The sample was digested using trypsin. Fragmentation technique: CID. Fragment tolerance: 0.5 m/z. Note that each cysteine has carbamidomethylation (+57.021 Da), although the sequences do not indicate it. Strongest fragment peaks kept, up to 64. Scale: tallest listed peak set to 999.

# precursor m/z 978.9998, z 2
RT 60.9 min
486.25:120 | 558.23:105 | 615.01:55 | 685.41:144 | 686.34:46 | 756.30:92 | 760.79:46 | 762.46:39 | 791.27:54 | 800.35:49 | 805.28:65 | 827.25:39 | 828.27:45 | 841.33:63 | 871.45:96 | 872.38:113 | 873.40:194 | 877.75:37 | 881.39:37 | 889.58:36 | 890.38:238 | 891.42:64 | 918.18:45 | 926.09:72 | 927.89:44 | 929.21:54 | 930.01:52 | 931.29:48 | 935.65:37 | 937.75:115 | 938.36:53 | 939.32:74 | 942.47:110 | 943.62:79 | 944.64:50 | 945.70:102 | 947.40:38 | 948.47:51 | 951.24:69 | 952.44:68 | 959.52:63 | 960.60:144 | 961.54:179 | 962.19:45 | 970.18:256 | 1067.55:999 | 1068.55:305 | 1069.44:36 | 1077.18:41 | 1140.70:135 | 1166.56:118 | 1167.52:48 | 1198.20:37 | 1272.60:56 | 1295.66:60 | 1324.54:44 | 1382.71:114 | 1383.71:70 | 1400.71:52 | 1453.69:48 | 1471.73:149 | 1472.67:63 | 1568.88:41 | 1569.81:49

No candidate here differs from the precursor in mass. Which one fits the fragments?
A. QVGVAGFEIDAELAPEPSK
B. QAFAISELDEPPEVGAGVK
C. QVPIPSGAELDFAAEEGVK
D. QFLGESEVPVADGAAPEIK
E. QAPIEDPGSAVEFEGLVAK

Option: D; peptide: QFLGESEVPVADGAAPEIK.

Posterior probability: 99%
Annotated peaks:
y4	486.25
y7	685.41
y8	800.35
y9	871.45
y11	1067.55
y12	1166.56
y13	1295.66
y14	1382.71
y15^2	756.30
b7	791.27
b8	890.38
b12	1272.60
b14	1400.71
b15	1471.73
b5-NH3	558.23
b8-H2O	872.38
b8-NH3	873.40
b15-H2O	1453.69
a9	959.52
precursor-H2O^2	970.18
y7+i	686.34
b8+i	891.42
y11+i	1068.55
y12+i	1167.52
b15+i	1472.67